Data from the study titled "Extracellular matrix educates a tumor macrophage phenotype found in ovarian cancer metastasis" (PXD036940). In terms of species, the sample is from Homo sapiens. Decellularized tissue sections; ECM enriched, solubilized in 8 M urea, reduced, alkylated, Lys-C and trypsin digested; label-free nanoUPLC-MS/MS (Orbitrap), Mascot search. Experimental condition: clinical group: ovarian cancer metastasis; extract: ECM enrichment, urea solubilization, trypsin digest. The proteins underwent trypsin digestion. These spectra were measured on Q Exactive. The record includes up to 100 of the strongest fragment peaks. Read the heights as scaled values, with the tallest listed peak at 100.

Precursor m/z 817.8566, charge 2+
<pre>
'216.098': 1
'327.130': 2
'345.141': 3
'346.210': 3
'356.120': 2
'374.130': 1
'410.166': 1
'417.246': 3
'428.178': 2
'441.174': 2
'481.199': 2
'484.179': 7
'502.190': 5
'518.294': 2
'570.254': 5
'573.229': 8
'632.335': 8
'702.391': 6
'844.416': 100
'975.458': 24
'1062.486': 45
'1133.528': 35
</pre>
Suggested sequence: [Carbamyl]-NTDQASMPDNTAAQK (low, 60%) / something unlisted (low, 40%)
Fragment assignments: 216.098 is int(NT); 327.130 is int(PDN); 345.141 is int(TDQ); 346.210 is y3; 356.120 is b3-H2O; 374.130 is b3; 417.246 is y4; 428.178 is int(PDNT); 484.179 is b4-H2O; 502.190 is b4; 518.294 is y5; 570.254 is int(PDNTAA); 573.229 is b5; 632.335 is y6; 844.416 is y8; 975.458 is y9; 1062.486 is y10; 1133.528 is y11